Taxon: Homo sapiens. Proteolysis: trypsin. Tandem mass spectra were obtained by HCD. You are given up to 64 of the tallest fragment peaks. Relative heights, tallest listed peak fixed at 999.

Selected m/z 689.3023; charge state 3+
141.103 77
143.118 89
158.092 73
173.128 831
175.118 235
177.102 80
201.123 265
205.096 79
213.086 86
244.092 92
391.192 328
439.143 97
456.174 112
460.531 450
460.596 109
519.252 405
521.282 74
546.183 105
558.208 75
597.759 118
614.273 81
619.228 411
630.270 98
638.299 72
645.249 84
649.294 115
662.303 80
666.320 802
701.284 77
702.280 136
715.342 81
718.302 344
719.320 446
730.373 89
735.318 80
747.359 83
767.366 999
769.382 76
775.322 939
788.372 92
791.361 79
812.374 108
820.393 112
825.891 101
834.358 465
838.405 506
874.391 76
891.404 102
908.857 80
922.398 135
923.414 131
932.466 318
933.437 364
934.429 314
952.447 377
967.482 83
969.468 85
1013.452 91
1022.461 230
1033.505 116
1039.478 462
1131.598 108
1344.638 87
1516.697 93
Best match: [Acetyl]-M[Oxidation]AGNEYVGFSNATFQSER (prob. 0.90)
Elemental formula: C88H128N24O32S
Explained intensity: 36%
Protein: Glutaminase kidney isoform, mitochondrial (GLS, O94925)
Neutral mass: 2064.885 Da
Peak labels: y1-NH3 = 158.09, y1 = 175.12, y3 = 391.19, y4 = 519.25, y5-NH3 = 649.29, y5 = 666.32, y6 = 767.37, y7-H2O = 820.39, y7 = 838.41, y8-H2O = 934.43, y8 = 952.45, y9-NH3 = 1022.46, y9 = 1039.48